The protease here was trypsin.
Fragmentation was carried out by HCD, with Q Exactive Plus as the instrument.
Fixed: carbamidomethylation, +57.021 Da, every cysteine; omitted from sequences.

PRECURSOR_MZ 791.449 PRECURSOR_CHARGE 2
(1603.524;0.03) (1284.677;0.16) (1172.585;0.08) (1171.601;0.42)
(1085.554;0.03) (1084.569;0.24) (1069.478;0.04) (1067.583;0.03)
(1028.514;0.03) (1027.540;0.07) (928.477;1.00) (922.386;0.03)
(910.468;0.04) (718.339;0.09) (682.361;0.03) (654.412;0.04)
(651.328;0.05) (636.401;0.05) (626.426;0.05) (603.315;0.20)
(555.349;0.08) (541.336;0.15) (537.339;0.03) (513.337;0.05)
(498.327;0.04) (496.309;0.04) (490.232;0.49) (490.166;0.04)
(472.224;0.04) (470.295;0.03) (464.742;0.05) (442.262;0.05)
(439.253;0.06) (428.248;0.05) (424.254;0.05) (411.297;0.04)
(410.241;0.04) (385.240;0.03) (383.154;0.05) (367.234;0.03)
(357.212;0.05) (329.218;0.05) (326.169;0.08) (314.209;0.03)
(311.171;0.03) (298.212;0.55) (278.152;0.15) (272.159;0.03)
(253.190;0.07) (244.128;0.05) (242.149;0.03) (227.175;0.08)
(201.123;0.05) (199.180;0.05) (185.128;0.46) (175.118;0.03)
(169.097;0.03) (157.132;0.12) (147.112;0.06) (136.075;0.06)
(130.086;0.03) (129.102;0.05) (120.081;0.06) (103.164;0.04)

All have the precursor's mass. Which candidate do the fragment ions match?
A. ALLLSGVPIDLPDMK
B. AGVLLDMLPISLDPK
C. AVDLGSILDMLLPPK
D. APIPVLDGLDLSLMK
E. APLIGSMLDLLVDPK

Best fit: A

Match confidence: 0.99
Ions assigned: y8 = 928.477 | b3 = 298.212 | y4 = 490.232 | b2 = 185.128 | y11 = 1171.601 | y10 = 1084.569 | y5 = 603.315 | y12 = 1284.677 | y2 = 278.152 | a2 = 157.132 | y6 = 718.339 | b6 = 555.349 | int LL = 227.175 | int PID = 326.169 | y9 = 1027.540 | int PIDL = 439.253 | y1 = 147.112 | int PIDLPD = 651.328 | y1-18 = 129.102 | int LSGV = 357.212 | int LL-28 = 199.180 | int SGV = 244.128 | y8^2 = 464.742 | int LS = 201.123 | a7 = 626.426 | b7-18 = 636.401 | b4 = 411.297 | y8-18 = 910.468 | b5 = 498.327 | b7 = 654.412 | y4-18 = 472.224 | int GVPI = 367.234 | b6-18 = 537.339 | int LLS = 314.209 | y1-17 = 130.086